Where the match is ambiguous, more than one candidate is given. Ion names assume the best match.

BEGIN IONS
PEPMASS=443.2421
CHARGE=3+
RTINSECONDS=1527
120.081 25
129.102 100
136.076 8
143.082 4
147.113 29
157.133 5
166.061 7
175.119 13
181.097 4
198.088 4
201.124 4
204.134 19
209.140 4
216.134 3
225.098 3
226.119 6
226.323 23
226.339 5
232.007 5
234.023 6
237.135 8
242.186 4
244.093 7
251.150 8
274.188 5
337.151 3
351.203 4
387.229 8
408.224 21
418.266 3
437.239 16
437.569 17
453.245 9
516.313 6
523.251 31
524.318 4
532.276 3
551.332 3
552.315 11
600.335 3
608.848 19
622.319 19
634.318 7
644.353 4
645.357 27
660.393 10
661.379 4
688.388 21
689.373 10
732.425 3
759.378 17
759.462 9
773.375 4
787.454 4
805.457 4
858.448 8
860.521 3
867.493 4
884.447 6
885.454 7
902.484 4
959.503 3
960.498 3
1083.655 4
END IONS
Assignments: 147.113 is y1 | 204.134 is y2 | 351.203 is y3 | 408.224 is y4 | 523.251 is y5 | 622.319 is y6 | 759.378 is y7 | 858.448 is y8 | 600.335 is y11 2+ | 129.102 is y1-H2O | 225.098 is b2-H2O | 453.245 is b4-NH3 | 551.332 is b5-H2O | 552.315 is b5-NH3 | 688.388 is b6-H2O | 689.373 is b6-NH3 | 787.454 is b7-H2O | 902.484 is b8-H2O | 959.503 is b9-H2O | 960.498 is b9-NH3 | 437.239 is parent-H2O 3+ | 437.569 is parent-NH3 3+ | 209.140 is internal-VH-CO | 237.135 is internal-VH | 120.081 is immonium F
Proposed sequence: QNKVVHVN(+0.98)GFGK, secure, 99%
Modifications: deamidation on N8; Molecular formula: C59H94N18O17; Monoisotopic mass: 1326.7044 Da; Error: +0.0 ppm; Cleavages seen: 9 of 11; Protein: Dihydrolipoyl dehydrogenase, mitochondrial (Dld, Q6P6R2); Order not fixed by the main ion series: N2-V4

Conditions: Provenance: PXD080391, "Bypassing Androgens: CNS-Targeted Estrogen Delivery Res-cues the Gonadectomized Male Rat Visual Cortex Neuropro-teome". Sample from Rattus norvegicus. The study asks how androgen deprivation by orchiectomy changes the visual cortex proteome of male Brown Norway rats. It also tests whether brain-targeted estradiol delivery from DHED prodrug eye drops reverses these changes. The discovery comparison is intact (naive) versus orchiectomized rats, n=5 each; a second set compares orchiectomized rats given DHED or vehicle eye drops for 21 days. Experimental condition: strain: Brown Norway; material: visual cortex; treatment: orchiectomy. Peptides were produced with trypsin as the protease. Mass spectrometer: Orbitrap Exploris 480.